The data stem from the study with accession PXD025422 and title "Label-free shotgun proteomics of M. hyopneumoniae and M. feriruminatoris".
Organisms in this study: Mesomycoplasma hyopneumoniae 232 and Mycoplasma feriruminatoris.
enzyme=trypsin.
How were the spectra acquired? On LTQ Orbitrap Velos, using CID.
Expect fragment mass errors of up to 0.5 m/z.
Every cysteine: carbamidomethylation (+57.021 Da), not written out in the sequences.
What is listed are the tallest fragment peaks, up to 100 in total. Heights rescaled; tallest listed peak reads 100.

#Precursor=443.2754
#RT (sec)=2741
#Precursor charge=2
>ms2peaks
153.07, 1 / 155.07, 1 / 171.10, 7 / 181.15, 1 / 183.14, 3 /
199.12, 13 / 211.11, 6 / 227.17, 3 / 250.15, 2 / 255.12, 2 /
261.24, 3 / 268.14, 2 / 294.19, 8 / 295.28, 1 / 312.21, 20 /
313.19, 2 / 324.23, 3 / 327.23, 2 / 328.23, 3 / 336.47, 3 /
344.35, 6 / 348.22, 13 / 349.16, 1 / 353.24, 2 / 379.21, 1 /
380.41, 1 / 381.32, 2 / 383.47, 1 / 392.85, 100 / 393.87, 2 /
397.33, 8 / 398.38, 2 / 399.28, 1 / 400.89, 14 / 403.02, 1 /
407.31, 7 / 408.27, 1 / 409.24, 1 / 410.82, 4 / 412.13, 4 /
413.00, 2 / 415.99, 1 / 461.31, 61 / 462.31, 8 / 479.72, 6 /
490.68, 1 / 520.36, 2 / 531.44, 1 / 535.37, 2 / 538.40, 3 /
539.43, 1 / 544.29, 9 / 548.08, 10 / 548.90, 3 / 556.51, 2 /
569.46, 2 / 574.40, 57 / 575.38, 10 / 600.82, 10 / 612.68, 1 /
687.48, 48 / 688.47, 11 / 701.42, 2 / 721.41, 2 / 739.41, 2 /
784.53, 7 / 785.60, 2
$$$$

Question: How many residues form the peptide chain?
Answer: Peptide length = 9 residues.

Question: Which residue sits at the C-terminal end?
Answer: Lysine, symbol K.

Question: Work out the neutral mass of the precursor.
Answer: Neutral mass: 884.536 Da; formula: (m/z − 1.00728) × 2.

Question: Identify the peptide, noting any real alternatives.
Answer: TPLIISGGK [firm, 99%]

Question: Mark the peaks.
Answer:
  261.24 y3
  348.22 y4
  461.31 y5
  574.40 y6
  687.48 y7
  344.35 y7++
  784.53 y8
  392.85 y8++
  199.12 b2
  312.21 b3
  538.40 b5
  294.19 b3-H2O
  407.31 b4-H2O
  721.41 b8-H2O
  171.10 a2
  397.33 a4
  408.27 b4-H2O isotope
  462.31 y5 isotope
  539.43 b5 isotope
  575.38 y6 isotope
  688.47 y7 isotope
  785.60 y8 isotope